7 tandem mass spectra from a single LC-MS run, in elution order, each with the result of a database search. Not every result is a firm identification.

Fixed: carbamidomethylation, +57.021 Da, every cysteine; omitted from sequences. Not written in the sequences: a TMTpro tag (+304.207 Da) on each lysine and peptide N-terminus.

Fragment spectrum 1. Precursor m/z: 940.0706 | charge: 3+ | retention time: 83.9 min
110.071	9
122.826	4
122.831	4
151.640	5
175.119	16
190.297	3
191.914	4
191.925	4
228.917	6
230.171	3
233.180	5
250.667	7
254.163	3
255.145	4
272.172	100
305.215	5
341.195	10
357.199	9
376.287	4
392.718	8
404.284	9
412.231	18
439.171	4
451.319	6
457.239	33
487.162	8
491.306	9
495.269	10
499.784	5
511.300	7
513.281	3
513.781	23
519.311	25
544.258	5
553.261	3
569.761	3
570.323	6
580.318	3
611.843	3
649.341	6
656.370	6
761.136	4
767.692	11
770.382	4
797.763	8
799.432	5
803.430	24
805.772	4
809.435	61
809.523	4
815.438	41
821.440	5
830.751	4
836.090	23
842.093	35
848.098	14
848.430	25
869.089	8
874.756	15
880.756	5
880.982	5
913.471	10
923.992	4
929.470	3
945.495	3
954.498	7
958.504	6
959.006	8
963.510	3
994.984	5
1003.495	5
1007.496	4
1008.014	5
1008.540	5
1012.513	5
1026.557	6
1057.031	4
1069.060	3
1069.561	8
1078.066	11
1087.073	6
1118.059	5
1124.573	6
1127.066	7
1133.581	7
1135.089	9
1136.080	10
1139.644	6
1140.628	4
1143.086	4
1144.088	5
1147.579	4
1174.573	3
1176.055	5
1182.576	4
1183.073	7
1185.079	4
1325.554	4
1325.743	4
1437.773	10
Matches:
1. VDHGAEIIT(ph)QS(ph)PSRS(ph)SVAS(ph)PR (prob. 0.25)
2. VDHGAEIIT(ph)QS(ph)PSRSS(ph)VAS(ph)PR (prob. 0.20)
3. VDHGAEIIT(ph)QS(ph)PS(ph)RSSVAS(ph)PR (prob. 0.10)
4. VDHGAEIIT(ph)QSPS(ph)RS(ph)SVAS(ph)PR (prob. 0.10)
The site of the modification is ambiguous.
Neutral mass: 2817.190 Da
Matched peaks for the leading candidate:
m/z 110.071: imm. H
m/z 175.119: y1+
m/z 254.163: y2-H2O+
m/z 255.145: y2-NH3+
m/z 272.172: y2+
m/z 305.215: tag ion
m/z 341.195: y3-H3PO4+
m/z 357.199: b4++
m/z 376.287: a1+
m/z 392.718: b5++
m/z 404.284: b1+
m/z 412.231: y4-H3PO4+
m/z 439.171: y3+
m/z 457.239: b6++
m/z 511.300: y5-H3PO4+
m/z 513.781: b7++
m/z 519.311: b2+
m/z 553.261: y10-H3PO4++
m/z 570.323: b8++
m/z 611.843: b9-H3PO4++
m/z 656.370: b3+
m/z 913.471: b6+
m/z 929.470: b14-H3PO4++
m/z 1008.540: b7-H2O+
m/z 1026.557: b7+
m/z 1139.644: b8+

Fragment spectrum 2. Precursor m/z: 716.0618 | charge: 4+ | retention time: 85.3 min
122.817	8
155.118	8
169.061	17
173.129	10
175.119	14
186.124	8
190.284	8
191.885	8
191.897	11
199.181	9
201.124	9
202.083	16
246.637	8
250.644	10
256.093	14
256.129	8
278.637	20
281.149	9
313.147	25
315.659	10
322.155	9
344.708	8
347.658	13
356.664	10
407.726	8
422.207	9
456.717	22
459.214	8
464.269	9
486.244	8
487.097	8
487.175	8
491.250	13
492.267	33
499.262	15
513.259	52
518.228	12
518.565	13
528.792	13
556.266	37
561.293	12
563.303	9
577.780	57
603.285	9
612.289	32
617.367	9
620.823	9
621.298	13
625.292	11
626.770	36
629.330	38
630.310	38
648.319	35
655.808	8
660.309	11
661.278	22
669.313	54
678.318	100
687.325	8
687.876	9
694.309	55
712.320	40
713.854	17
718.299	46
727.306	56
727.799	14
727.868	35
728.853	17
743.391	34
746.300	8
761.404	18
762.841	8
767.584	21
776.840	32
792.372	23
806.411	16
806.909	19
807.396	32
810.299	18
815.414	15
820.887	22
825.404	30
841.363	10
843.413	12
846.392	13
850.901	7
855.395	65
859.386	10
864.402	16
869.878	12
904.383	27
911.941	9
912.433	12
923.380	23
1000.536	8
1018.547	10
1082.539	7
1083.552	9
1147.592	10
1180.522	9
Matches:
1. RSS(ph)AGS(ph)LESNVEGSIISS(ph)PHM(ox)R (prob. 0.55)
2. RS(ph)SAGS(ph)LESNVEGSIISS(ph)PHM(ox)R (prob. 0.45)
The site of the modification is ambiguous.
Neutral mass: 2860.218 Da
Matched peaks for the leading candidate:
m/z 173.129: internal-SI-CO
m/z 175.119: y1+
m/z 201.124: internal-SI
m/z 202.083: internal-SN
m/z 246.637: y4-CH4SO++
m/z 278.637: y4++
m/z 313.147: y5-H3PO4++
m/z 322.155: y2+
m/z 344.708: b4-H3PO4++
m/z 356.664: y6-H3PO4++
m/z 422.207: b5++
m/z 456.717: b6-H3PO4++
m/z 459.214: y3+
m/z 492.267: y4-CH4SO+
m/z 513.259: b7-H3PO4++
m/z 556.266: y4+
m/z 577.780: b8-H3PO4++
m/z 617.367: b3-H3PO4+
m/z 621.298: b9-H3PO4++
m/z 625.292: y5-H3PO4+
m/z 626.770: b8++
m/z 661.278: b9-H2O++
m/z 678.318: b10-H3PO4++
m/z 712.320: y6-H3PO4+
m/z 718.299: b10-H2O++
m/z 727.306: b10++
m/z 746.300: y6-CH4SO+
m/z 776.840: b11++
m/z 792.372: b12-H3PO4++
m/z 810.299: y6+
m/z 815.414: a5+
m/z 820.887: b13-H3PO4++
m/z 841.363: b12++
m/z 843.413: b5+
m/z 859.386: y7-CH4SO+
m/z 864.402: b14-H3PO4++
m/z 869.878: b13++
m/z 904.383: b14-H2O++
m/z 912.433: b6-H3PO4+
m/z 923.380: y7+
m/z 1082.539: y10-H3PO4+
m/z 1083.552: y10-H3PO4+ isotope
m/z 1180.522: y10+

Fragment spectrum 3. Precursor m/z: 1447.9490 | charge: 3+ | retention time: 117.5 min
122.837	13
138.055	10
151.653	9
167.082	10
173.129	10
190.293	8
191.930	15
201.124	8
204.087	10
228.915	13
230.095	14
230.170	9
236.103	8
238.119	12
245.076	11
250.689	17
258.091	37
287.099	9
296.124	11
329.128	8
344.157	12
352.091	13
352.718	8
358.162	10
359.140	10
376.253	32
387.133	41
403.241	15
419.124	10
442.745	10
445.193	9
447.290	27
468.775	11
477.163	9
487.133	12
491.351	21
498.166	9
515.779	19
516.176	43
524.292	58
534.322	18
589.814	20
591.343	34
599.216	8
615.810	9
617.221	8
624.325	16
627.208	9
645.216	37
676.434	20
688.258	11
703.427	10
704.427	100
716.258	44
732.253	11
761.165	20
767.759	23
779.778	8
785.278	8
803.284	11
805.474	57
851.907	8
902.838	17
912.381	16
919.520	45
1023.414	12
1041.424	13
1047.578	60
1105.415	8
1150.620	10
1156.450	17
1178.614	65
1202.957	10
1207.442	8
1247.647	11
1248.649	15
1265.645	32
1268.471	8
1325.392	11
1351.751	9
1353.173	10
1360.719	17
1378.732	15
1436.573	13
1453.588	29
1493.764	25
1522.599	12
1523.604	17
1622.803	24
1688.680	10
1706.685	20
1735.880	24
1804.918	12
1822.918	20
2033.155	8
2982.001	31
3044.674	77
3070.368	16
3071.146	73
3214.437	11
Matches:
1. AASGITNQMSIDELSPCEEEAPS(ph)SPAEDEHNQN(deam)GNLD (prob. 0.65)
2. AASGITNQMSIDELSPCEEEAPS(ph)SPAEDEHN(deam)QNGNLD (prob. 0.15)
3. AASGITNQMSIDELSPCEEEAPS(ph)SPAEDEHNQNGN(deam)LD (prob. 0.10)
Neutral mass: 4340.825 Da
Matched peaks for the leading candidate:
m/z 173.129: internal-SI-CO
m/z 201.124: internal-SI
m/z 230.095: internal-PC-CO
m/z 245.076: internal-DE
m/z 258.091: internal-PC
m/z 287.099: internal-N(deam)GN
m/z 344.157: internal-TNQ
m/z 352.091: internal-PS(ph)S
m/z 358.162: internal-IDE
m/z 376.253: b1+
m/z 387.133: internal-PCE
m/z 419.124: internal-CEE
m/z 445.193: internal-SIDE
m/z 447.290: b2+
m/z 516.176: internal-PCEE
m/z 534.322: b3+
m/z 591.343: b4+
m/z 645.216: internal-PCEEE
m/z 676.434: a5+
m/z 704.427: b5+
m/z 716.258: internal-PCEEEA
m/z 805.474: b6+
m/z 902.838: y16++
m/z 912.381: y8+
m/z 919.520: b7+
m/z 1023.414: y9-H2O+
m/z 1041.424: y9+
m/z 1047.578: b8+
m/z 1150.620: a9+
m/z 1156.450: y10+
m/z 1178.614: b9+
m/z 1247.647: b10-H2O+
m/z 1248.649: b10-H2O+ isotope
m/z 1265.645: b10+
m/z 1268.471: y11-NH3+
m/z 1360.719: b11-H2O+
m/z 1378.732: b11+
m/z 1453.588: y13+
m/z 1493.764: b12+
m/z 1522.599: y14-H2O+
m/z 1523.604: y14-H2O+ isotope
m/z 1622.803: b13+
m/z 1706.685: y16-H3PO4+
m/z 1735.880: b14+
m/z 1804.918: b15-H2O+
m/z 1822.918: b15+

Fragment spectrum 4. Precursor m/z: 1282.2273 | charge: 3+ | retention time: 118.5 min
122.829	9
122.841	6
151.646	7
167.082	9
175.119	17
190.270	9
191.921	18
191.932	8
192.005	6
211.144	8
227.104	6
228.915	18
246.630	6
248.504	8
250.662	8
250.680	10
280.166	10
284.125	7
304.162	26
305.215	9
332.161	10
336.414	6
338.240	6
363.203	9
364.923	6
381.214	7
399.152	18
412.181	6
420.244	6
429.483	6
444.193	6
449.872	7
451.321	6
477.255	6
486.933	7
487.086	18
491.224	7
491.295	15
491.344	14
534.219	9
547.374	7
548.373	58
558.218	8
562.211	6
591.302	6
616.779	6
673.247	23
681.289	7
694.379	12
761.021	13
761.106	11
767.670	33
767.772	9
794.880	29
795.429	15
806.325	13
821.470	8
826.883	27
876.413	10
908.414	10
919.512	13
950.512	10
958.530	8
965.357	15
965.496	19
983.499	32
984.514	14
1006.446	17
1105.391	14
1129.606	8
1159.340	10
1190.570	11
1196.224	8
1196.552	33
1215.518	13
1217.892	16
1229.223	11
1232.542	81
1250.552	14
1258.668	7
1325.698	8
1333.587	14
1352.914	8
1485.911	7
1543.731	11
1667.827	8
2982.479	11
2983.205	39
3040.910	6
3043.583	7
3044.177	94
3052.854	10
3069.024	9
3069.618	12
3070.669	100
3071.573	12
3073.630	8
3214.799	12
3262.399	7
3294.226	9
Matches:
1. M(ox)ELTSTPS(ph)QESAGGDLQS(ph)PLTPESINGTDDER isolated at M+2 (prob. 0.35)
2. M(ox)ELTSTPSQES(ph)AGGDLQS(ph)PLTPESINGTDDER isolated at M+2 (prob. 0.25)
3. M(ox)ELTSTPS(ph)QES(ph)AGGDLQSPLTPESINGTDDER isolated at M+2 (prob. 0.10)
4. M(ox)ELTST(ph)PSQESAGGDLQS(ph)PLTPESINGTDDER isolated at M+2 (prob. 0.05)
The site of the modification is ambiguous.
Neutral mass: 3843.660 Da (M+2 peak)
Matched peaks for the leading candidate:
m/z 175.119: y1+
m/z 304.162: y2+
m/z 305.215: tag ion
m/z 534.219: y4+
m/z 616.779: y11++
m/z 694.379: b3+
m/z 795.429: b4+
m/z 806.325: y7+
m/z 919.512: b6-CH4SO+
m/z 965.496: b6-H2O+
m/z 983.499: b6+
m/z 1006.446: y9+
m/z 1215.518: y11-NH3+
m/z 1232.542: y11+
m/z 1333.587: y12+
m/z 1543.731: y14+
m/z 3262.399: y30+

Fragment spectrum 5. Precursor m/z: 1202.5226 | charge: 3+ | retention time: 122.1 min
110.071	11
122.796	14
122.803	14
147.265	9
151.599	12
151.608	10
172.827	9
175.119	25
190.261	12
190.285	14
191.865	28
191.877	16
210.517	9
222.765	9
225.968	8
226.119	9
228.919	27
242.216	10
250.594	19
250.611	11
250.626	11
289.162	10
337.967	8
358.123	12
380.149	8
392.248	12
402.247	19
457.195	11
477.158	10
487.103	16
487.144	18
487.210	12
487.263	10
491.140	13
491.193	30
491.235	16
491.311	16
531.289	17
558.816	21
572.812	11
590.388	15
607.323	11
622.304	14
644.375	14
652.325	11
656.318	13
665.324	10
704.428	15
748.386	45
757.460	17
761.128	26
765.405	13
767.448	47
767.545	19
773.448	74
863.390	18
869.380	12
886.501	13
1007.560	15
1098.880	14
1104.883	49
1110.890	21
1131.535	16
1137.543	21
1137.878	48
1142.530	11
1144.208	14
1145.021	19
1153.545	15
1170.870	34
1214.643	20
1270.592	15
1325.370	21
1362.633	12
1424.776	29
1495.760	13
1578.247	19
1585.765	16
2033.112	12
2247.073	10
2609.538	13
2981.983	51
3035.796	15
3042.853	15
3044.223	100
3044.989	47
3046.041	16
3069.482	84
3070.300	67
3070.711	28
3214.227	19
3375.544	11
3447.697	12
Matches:
1. SVVNS(ph)PHHS(ph)TQS(ph)DTCPLAQEEILEINR (prob. 0.40)
2. SVVNS(ph)PHHS(ph)T(ph)QSDTCPLAQEEILEINR (prob. 0.20)
3. SVVNS(ph)PHHS(ph)TQSDT(ph)CPLAQEEILEINR (prob. 0.15)
4. SVVNS(ph)PHHST(ph)QS(ph)DTCPLAQEEILEINR (prob. 0.10)
The site of the modification is ambiguous.
Neutral mass: 3604.546 Da
Matched peaks for the leading candidate:
m/z 110.071: imm. H
m/z 175.119: y1+
m/z 289.162: y2+
m/z 392.248: b1+
m/z 402.247: y3+
m/z 491.311: b2+
m/z 531.289: y4+
m/z 572.812: b8-H3PO4++
m/z 590.388: b3+
m/z 644.375: y5+
m/z 656.318: b9-H3PO4++
m/z 704.428: b4+
m/z 757.460: y6+
m/z 773.448: b5-H3PO4+
m/z 886.501: y7+
m/z 1007.560: b7-H3PO4+
m/z 1214.643: y10+
m/z 1424.776: y12+

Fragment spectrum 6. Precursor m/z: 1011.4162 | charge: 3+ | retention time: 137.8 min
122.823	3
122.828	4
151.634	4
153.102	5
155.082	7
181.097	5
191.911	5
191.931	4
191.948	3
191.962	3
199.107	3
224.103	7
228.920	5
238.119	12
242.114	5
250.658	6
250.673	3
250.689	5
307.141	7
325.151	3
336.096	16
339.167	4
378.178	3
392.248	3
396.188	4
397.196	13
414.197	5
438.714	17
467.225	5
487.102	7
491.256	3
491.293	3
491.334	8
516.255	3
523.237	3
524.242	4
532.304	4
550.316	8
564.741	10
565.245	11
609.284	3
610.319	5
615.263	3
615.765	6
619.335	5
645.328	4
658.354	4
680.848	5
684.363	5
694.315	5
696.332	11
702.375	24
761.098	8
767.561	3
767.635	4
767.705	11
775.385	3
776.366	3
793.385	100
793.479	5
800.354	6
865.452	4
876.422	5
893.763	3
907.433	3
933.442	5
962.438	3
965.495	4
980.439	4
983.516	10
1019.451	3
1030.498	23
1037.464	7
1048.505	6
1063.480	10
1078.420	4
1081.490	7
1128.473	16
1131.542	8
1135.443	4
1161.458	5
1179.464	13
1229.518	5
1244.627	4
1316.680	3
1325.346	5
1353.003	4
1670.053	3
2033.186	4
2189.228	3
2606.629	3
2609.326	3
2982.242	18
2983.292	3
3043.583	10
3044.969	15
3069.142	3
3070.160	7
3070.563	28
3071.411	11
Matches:
1. SGTS(ph)T(ph)PTT(ph)PGSTAITPGT(ph)PPSYSSR (prob. 0.50)
2. SGTS(ph)T(ph)PT(ph)TPGSTAITPGT(ph)PPSYSSR (prob. 0.30)
3. SGTS(ph)T(ph)PTTPGS(ph)TAITPGT(ph)PPSYSSR (prob. 0.10)
4. SGTS(ph)T(ph)PTTPGST(ph)AITPGT(ph)PPSYSSR (prob. 0.05)
The site of the modification is ambiguous.
Neutral mass: 3031.227 Da
Matched peaks for the leading candidate:
m/z 224.103: internal-PGS-H2O
m/z 242.114: internal-PGS
m/z 336.096: internal-T(ph)PG
m/z 392.248: b1+
m/z 397.196: y7++
m/z 414.197: internal-PGSTA
m/z 438.714: y8-H3PO4++
m/z 467.225: y9-H3PO4++
m/z 532.304: b3-H2O+
m/z 550.316: b3+
m/z 564.741: y10++
m/z 565.245: y10++ isotope
m/z 615.263: y11++
m/z 619.335: b4-H3PO4+
m/z 696.332: y6+
m/z 793.385: y7+
m/z 800.354: b5-H3PO4+
m/z 876.422: y8-H3PO4+
m/z 933.442: y9-H3PO4+
m/z 1030.498: y10-H3PO4+
m/z 1078.420: b7-H2O+
m/z 1128.473: y10+
m/z 1131.542: y11-H3PO4+
m/z 1179.464: b8-H3PO4+
m/z 1229.518: y11+
m/z 1244.627: y12-H3PO4+

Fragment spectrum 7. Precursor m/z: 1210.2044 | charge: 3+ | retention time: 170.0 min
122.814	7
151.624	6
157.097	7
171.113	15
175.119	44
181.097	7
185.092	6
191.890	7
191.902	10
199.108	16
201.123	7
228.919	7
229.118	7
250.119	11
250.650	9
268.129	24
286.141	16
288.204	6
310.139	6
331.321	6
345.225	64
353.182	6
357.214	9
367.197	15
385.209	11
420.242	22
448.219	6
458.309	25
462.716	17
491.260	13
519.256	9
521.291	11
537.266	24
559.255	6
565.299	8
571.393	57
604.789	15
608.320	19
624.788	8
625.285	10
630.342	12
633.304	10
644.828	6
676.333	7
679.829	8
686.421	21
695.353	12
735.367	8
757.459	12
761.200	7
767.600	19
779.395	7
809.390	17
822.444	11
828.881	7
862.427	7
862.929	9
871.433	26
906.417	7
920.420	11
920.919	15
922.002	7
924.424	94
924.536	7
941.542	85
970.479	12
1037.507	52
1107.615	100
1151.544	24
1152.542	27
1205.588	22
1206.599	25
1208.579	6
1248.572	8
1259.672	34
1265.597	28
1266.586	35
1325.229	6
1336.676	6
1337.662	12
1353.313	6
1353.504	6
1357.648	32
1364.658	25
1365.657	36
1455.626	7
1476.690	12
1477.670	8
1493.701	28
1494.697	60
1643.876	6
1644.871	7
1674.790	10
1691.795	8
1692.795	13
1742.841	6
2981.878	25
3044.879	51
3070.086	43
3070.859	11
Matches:
1. DTSSNDINGGVEPTPSTVS(ph)T(ph)PS(ph)PSADLLGLR (prob. 0.80)
2. DTSSNDINGGVEPTPS(ph)TVST(ph)PS(ph)PSADLLGLR (prob. 0.10)
3. DTSSNDINGGVEPTPST(ph)VST(ph)PS(ph)PSADLLGLR (prob. 0.05)
The site of the modification is ambiguous.
Neutral mass: 3627.591 Da
Matched peaks for the leading candidate:
m/z 157.097: internal-GV
m/z 171.113: internal-LG
m/z 175.119: y1+
m/z 181.097: internal-PT-H2O
m/z 185.092: internal-PS
m/z 199.108: internal-PT
m/z 201.123: internal-TV
m/z 229.118: internal-DI
m/z 268.129: internal-GVE-H2O
m/z 286.141: internal-GVE
m/z 288.204: y2+
m/z 345.225: y3+
m/z 385.209: internal-PSTV
m/z 420.242: b1+
m/z 458.309: y4+
m/z 521.291: b2+
m/z 571.393: y5+
m/z 608.320: b3+
m/z 686.421: y6+
m/z 695.353: b4+
m/z 757.459: y7+
m/z 809.390: b5+
m/z 906.417: b6-H2O+
m/z 920.420: y17-H3PO4++
m/z 920.919: y17-H3PO4++ isotope
m/z 924.424: b6+
m/z 941.542: y9+
m/z 1037.507: b7+
m/z 1107.615: y11-H3PO4+
m/z 1151.544: b8+
m/z 1152.542: b8+ isotope
m/z 1205.588: y11+
m/z 1206.599: y11+ isotope
m/z 1208.579: b9+
m/z 1248.572: b10-NH3+
m/z 1265.597: b10+
m/z 1336.676: a11+
m/z 1364.658: b11+
m/z 1365.657: b11+ isotope
m/z 1455.626: y13-H3PO4+
m/z 1476.690: b12-NH3+
m/z 1493.701: b12+
m/z 1674.790: b14-NH3+
m/z 1691.795: b14+
m/z 1692.795: b14+ isotope

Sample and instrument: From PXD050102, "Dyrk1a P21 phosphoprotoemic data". This sample is of Mus musculus origin. Sample conditions: material: whole brain; time: postnatal day 21; extract: phosphopeptide immunoaffinity enrichment. The sample was digested using trypsin. Spectra were acquired by HCD fragmentation; the instrument was Orbitrap Fusion.